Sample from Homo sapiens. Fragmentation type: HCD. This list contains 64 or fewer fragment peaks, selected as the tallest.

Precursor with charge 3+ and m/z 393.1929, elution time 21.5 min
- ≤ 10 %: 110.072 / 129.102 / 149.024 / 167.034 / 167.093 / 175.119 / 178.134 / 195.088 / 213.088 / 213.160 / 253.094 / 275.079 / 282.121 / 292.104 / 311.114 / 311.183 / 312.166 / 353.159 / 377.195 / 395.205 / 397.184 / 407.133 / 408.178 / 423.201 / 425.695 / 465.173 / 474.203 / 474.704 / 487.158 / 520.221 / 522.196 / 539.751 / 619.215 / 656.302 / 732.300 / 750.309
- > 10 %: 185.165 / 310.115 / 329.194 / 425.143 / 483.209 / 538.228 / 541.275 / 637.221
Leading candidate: VLDGHDPDPGR
Confidence: confident, 99%
Mods: none
Mass error: +3.8 ppm
Bonds covered: 8 of 10
Precursor neutral mass: 1176.557 Da
Annotation: 175.119 is y1; 329.194 is y3; 541.275 is y5; 656.302 is y6; 397.184 is y7²⁺; 425.695 is y8²⁺; 483.209 is y9²⁺; 539.751 is y10²⁺; 213.160 is b2; 311.183 is y3-H2O; 312.166 is y3-NH3; 474.203 is y9-H2O²⁺; 185.165 is a2; 167.093 is int(GH-CO); 195.088 is int(GH); 213.088 is int(DP); 253.094 is int(HD); 310.115 is int(DGH); 423.201 is int(LDGH); 425.143 is int(DGHD); 465.173 is int(HDPD); 110.072 is Imm-H; 474.704 is y9-H2O²⁺ iso1